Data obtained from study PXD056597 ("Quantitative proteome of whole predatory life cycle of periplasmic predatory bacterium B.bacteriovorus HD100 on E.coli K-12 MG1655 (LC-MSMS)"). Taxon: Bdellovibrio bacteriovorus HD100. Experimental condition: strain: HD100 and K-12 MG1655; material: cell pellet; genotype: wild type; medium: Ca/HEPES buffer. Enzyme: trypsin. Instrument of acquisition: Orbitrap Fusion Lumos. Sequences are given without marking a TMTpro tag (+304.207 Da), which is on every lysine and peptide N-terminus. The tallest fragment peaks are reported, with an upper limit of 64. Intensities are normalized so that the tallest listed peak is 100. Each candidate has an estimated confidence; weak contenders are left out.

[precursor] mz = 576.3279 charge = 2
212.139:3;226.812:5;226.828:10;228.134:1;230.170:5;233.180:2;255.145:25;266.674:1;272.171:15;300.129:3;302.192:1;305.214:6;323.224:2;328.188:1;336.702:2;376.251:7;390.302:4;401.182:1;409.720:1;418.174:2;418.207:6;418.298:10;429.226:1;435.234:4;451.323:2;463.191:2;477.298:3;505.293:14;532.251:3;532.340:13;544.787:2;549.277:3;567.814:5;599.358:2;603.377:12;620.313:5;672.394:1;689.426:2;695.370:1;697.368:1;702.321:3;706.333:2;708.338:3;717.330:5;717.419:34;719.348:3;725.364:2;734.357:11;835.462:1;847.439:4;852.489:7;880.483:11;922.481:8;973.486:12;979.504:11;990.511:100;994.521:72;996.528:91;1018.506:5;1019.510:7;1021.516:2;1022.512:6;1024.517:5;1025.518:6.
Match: LNANYPR
Probability correct: 99%
Molecular formula: C45[13C]7H83N13[15N]2O14 | Calculated monoisotopic mass: 1150.6419 Da | Species: Bdellovibrio bacteriovorus
Annotated peaks: 272.171 y_2 +PR, 435.234 y_3 +Y, 549.277 y_4 +N, 620.313 y_5 +A, 734.357 y_6 +N, 418.298 b_1 +L, 532.340 b_2 +N, 603.377 b_3 +A, 717.419 b_4 +N, 880.483 b_5 +Y, 255.145 y_2-NH3, 418.207 y_3-NH3, 532.251 y_4-NH3, 717.330 y_6-NH3, 390.302 a_1, 689.426 a_4, 852.489 a_5, 567.814 parent-NH3²⁺, 300.129 int(NAN), 463.191 int(NANY), 305.214 intact tag